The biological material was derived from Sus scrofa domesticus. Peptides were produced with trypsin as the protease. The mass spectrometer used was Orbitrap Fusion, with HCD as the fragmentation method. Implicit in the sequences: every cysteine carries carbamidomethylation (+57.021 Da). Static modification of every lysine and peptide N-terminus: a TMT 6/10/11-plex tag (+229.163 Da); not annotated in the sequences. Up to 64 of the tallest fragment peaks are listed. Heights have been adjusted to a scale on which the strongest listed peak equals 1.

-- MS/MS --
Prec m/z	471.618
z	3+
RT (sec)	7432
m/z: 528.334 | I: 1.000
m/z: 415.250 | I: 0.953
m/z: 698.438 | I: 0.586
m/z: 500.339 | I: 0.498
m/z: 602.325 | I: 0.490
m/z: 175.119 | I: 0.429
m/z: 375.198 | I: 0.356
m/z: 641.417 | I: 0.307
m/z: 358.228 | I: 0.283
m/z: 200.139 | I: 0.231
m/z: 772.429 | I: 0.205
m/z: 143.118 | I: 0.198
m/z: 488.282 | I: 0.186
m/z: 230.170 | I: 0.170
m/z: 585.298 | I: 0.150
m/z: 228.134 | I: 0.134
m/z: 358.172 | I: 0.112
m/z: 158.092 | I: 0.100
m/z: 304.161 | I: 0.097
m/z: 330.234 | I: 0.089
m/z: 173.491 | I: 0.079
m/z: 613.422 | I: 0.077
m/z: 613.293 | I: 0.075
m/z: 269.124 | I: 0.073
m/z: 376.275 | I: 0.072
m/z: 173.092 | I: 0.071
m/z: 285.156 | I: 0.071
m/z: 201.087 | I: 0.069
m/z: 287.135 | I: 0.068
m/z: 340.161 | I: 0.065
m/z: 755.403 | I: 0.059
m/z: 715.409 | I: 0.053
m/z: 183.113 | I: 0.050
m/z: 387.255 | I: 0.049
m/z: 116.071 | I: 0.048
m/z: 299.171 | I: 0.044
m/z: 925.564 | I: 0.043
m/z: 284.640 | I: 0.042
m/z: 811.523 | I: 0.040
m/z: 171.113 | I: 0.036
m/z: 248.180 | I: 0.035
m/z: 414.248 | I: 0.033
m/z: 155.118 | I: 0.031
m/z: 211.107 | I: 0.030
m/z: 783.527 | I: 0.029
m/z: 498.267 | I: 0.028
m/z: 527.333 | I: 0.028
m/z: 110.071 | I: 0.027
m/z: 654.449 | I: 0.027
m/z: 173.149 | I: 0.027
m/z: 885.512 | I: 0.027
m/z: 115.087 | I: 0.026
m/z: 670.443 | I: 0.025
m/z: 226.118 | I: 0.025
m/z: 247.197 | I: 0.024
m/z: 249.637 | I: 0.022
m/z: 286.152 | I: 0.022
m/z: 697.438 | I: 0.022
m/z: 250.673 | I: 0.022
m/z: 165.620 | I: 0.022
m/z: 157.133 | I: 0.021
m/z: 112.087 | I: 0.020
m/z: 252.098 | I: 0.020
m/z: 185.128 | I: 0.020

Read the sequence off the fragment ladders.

The precursor at m/z 471.618, charge 3+, has a neutral mass of 1411.832 Da.

The y ions, taken from the C-terminus, build up from water plus a proton (19.018):
y1 175.119: +156.101 = R
y2 304.161: +129.042 = E
y3 375.198: +71.037 = A
y4 488.282: +113.084 = L/I
y5 602.325: +114.043 = N
y6 715.409: +113.084 = L/I
y7 772.429: +57.020 = G
y8 885.512: +113.083 = L/I
From the last y ion up to MH+: 527.33 = a gap that this step does not resolve

Start at 1.007 (a proton) and follow the b series from the N-terminus:
b1 358.228: +357.221 = Q with the terminal +229.16
b2 415.250: +57.022 = G
b3 528.334: +113.084 = L/I
b4 641.417: +113.083 = L/I
b5 698.438: +57.021 = G
b6 811.523: +113.085 = L/I
b7 925.564: +114.041 = N

It matches QGLLGINIAER, which is 1411.835 Da by calculation. Telling L from I takes more than these masses.

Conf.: 0.99
Fragment assignments: 112.09: Imm-R-NH3 | 143.12: int. GL-CO | 157.13: int. IA-CO | 158.09: y1-NH3 | 171.11: int. GL | 173.09: int. AE-CO | 175.12: y1 | 185.13: int. IA | 200.14: int. IN-CO | 201.09: int. AE | 228.13: int. IN | 230.17: intact tag | 285.16: int. GIN | 286.15: y2-H2O | 287.14: y2-NH3 | 299.17: int. NIA | 304.16: y2 | 330.23: a1 | 358.17: y3-NH3 | 358.23: b1 | 375.20: y3 | 387.26: a2 | 415.25: b2 | 488.28: y4 | 500.34: a3 | 528.33: b3 | 585.30: y5-NH3 | 602.33: y5 | 613.42: a4 | 641.42: b4 | 670.44: a5 | 698.44: b5 | 715.41: y6 | 755.40: y7-NH3 | 772.43: y7 | 783.53: a6 | 811.52: b6 | 885.51: y8 | 925.56: b7